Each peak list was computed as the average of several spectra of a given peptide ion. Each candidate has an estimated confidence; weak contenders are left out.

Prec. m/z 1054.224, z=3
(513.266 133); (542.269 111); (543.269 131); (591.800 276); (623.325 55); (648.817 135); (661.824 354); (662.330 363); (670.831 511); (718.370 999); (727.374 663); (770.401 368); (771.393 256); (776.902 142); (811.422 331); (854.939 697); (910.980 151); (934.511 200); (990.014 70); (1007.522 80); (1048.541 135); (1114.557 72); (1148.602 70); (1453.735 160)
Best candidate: RDGLAPASSDLVGTLPAPFFDVPTLIESFK - 90%
PTMs: none
Calculated mass: 3159.6492 Da
Bond coverage: 9 of 29
Order taken from the database: R1-A5, P6-L11, G13-T14, P16-A17, P18-F20, D21-V22, P23-L25, I26-K30
Peak labels:
ion	m/z
y5	623.325
y8	934.511
y10	1148.602
y13²⁺	770.401
y16²⁺	910.980
y18²⁺	990.014
b5	513.266
b11²⁺	542.269
b12²⁺	591.800
b14²⁺	670.831
b15	1453.735
b15²⁺	727.374
b17²⁺	811.422
b14-H2O²⁺	661.824
b14-NH3²⁺	662.330
b15-H2O²⁺	718.370
precursor-NH3³⁺	1048.541

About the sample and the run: Organism: Zea mays. The data were collected using CID fragmentation.